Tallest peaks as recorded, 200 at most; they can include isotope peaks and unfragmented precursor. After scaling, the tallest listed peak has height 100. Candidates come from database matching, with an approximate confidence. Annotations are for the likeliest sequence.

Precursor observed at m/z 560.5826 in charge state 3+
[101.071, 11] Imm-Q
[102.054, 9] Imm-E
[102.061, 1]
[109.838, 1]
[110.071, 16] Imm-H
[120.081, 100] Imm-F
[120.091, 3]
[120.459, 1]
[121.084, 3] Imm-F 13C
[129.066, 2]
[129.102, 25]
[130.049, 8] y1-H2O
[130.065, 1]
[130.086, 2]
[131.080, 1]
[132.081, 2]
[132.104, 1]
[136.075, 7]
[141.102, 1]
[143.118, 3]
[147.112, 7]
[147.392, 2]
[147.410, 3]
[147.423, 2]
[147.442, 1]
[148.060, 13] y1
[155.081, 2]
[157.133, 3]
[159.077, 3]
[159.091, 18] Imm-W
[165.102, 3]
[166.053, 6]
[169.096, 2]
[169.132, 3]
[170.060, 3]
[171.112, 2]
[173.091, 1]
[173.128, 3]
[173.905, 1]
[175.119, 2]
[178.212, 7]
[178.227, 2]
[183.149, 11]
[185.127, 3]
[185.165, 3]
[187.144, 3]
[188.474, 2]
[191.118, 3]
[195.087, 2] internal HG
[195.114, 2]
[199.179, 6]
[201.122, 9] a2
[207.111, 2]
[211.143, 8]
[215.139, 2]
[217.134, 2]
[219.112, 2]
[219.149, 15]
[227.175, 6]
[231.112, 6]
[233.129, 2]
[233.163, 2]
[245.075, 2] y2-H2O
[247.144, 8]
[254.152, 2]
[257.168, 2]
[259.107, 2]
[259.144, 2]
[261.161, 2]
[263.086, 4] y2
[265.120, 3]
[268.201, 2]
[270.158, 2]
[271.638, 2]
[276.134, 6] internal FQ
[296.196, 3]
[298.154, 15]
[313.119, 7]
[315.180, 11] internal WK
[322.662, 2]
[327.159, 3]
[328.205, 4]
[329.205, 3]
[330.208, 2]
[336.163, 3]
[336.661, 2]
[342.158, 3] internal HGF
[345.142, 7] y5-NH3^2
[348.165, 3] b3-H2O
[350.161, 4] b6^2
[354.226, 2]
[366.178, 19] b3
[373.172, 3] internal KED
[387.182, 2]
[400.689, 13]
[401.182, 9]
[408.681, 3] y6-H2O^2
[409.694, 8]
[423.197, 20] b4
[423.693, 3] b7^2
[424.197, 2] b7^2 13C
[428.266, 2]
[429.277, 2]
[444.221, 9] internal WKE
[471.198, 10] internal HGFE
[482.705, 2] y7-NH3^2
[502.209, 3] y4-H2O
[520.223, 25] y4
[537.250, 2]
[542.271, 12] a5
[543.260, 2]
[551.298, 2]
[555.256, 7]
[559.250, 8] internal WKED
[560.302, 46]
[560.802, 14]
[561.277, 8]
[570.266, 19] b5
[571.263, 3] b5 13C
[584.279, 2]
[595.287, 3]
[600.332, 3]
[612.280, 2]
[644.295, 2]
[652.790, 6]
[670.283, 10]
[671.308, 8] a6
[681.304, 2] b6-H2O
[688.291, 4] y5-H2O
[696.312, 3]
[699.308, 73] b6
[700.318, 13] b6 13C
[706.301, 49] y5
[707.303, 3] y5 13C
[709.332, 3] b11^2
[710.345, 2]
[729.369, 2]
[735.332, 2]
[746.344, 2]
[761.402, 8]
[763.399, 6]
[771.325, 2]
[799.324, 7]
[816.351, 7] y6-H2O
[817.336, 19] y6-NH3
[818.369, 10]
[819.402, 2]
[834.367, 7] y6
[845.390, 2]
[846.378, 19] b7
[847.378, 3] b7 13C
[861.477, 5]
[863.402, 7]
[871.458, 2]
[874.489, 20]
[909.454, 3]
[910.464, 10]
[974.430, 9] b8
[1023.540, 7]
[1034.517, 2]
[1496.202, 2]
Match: DIHGFEFQWKEDE
ID confidence: 0.99
Elemental formula: C77H102N18O25
Theoretical neutral mass: 1678.7264 Da
Error: -0.2 ppm
Cleavages seen: 9 of 12
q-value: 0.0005
Residues the ladder does not order: D1-H3, K10-E11

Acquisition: Sample details: run type: standard; material: synthetic tryptic peptide pool. Fragmentation: HCD; instrument: Orbitrap Fusion ETD. These are synthetic peptides, not a digest.